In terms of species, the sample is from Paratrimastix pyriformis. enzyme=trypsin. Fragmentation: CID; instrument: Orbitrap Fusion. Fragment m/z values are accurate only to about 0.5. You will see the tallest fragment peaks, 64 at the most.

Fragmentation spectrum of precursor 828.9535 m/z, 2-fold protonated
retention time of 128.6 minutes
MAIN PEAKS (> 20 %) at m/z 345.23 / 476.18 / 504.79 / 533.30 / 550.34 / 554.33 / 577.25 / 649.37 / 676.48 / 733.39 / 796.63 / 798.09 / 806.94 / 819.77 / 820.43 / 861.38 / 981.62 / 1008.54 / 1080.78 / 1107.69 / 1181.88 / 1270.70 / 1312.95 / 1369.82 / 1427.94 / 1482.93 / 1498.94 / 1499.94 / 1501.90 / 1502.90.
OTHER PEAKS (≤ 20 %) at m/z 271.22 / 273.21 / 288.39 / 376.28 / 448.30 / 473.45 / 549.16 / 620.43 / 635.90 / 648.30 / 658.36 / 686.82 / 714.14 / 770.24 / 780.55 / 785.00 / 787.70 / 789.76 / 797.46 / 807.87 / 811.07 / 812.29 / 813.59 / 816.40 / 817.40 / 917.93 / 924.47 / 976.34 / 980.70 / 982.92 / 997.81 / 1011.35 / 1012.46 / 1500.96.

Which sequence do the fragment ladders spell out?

The precursor ion at m/z 828.9535 carries charge 2+, so its neutral mass is 1655.892 Da.

Reading the y ions from the C-terminus, with water plus a proton (19.018) as the start:
y2 288.39: +269.37 = tentatively L/I + R, order unknown
y4 550.34: +261.95 = tentatively D + F, or D + M(+15.99), or M + M, or V + Y, order unknown
y5 649.37: +99.03 = V
y6 796.63: +147.26 = F
y7 924.47: +127.84 = Q
y8 981.62: +57.15 = G
y9 1080.78: +99.16 = V
y10 1181.88: +101.10 = T
y11 1312.95: +131.07 = M
Gap between the last y ion and the whole peptide (MH+): 343.95 = D with the terminal +229.16

b-ion ladder, read starting at the N-terminus, from a single proton (1.007):
b1 345.23: +344.22 = D with the terminal +229.16
b2 476.18: +130.95 = M
b3 577.25: +101.07 = T
b4 676.48: +99.23 = V
b5 733.39: +56.91 = G
b6 861.38: +127.99 = Q
b7 1008.54: +147.16 = F
b8 1107.69: +99.15 = V
b9 1270.70: +163.01 = Y
b10 1369.82: +99.12 = V
b11 1482.93: +113.11 = L/I
Delta mass, final b ion to full peptide (MH+ minus water): 155.96 = R

The peptide (tmt)-DMTVGQFVYVIR is the match, with a theoretical mass of 1655.891 Da. These steps cannot tell L from I.

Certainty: 99%
Peak annotations: [(288.39, "y2"), (550.34, "y4"), (649.37, "y5"), (796.63, "y6"), (924.47, "y7"), (981.62, "y8"), (1080.78, "y9"), (1181.88, "y10"), (1312.95, "y11"), (345.23, "b1"), (476.18, "b2"), (577.25, "b3"), (676.48, "b4"), (733.39, "b5"), (861.38, "b6"), (1008.54, "b7"), (1107.69, "b8"), (1270.70, "b9"), (1369.82, "b10"), (1482.93, "b11"), (271.22, "y2-NH3"), (533.30, "y4-NH3"), (658.36, "b4-H2O"), (448.30, "a2"), (549.16, "a3"), (648.30, "a4 or y11-H2O 2+"), (820.43, "prec-H2O 2+"), (797.46, "y6 iso1")]